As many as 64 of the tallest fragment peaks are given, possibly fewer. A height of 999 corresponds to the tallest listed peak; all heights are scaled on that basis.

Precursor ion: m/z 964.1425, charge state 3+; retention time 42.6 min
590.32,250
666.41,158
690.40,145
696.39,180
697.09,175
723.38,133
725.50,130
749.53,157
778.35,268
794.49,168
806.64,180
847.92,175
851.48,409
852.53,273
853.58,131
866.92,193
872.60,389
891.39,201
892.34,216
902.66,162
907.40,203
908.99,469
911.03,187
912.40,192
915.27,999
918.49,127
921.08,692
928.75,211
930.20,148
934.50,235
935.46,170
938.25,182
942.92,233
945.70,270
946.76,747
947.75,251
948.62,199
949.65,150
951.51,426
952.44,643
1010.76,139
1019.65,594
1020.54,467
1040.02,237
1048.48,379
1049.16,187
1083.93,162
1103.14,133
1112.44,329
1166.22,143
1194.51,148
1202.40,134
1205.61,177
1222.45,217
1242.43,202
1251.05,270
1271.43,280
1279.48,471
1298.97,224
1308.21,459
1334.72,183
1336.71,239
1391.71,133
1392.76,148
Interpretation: unassigned
Precursor neutral mass: 2889.406 Da

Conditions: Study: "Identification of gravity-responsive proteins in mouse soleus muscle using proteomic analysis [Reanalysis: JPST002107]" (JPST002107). Origin (species): Mus musculus. Digested with trypsin. The instrument was LTQ Orbitrap Elite, and the fragmentation method was CID. Fragment masses are of low resolution, good to about 0.5 m/z.